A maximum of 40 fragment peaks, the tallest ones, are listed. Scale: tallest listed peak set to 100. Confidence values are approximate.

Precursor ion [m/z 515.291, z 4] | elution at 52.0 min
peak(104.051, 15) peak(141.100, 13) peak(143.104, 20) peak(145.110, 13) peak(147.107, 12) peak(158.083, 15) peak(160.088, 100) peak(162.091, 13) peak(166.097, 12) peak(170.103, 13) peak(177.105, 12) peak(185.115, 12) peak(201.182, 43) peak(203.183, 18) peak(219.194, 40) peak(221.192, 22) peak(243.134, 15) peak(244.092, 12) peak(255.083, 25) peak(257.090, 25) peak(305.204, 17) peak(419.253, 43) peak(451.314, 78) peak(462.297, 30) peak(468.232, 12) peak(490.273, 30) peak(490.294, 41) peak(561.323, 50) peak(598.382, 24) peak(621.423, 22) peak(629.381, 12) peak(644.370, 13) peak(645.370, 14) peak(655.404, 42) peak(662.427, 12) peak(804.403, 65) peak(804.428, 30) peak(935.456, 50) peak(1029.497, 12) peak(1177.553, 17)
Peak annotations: {"451.314": "y1", "598.382": "y2", "655.404": "y3", "419.253": "b1", "490.294": "b2", "561.323": "b3", "804.403": "b5", "935.456": "b6", "1177.553": "b8", "462.297": "a2", "243.134": "internal-LE", "244.092": "internal-EN", "104.051": "M immonium"}
Sequence: [iTRAQ8plex]-NAAENMLEILGFK[iTRAQ8plex] [very strong]
PTMs: an iTRAQ 8-plex tag on the N-terminus and an iTRAQ 8-plex tag on K13
Calculated mass: 2057.1441 Da
Share of listed intensity explained: 45%
Bonds covered: 9 of 12
Protein match: Double-stranded RNA-binding protein Staufen homolog 1 (Stau1, Q9Z108)
Protein positions: 253-265
Organism: Mus musculus
Precursor neutral mass: 2057.135 Da
Residues whose order the peaks leave open: E4-N5, L7-E8

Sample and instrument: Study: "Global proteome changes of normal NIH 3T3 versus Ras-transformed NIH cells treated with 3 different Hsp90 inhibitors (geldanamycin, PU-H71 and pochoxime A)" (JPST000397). Organism: Mus musculus. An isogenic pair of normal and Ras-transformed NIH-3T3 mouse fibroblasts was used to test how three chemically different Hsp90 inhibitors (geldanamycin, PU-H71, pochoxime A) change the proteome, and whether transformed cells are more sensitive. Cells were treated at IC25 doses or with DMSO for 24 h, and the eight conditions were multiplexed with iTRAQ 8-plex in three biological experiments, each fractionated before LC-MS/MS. Sample details: material: cultured fibroblast cells; time: 24 h treatment; medium: DMEM with 10% fetal bovine serum; mixed in run: normal NIH-3T3 and Ras-transformed NIH-3T3 cells treated with vehicle (DMSO), geldanamycin, PU-H71 or pochoxime A. The protein sample was treated with trypsin for digestion. Instrument = TripleTOF 5600.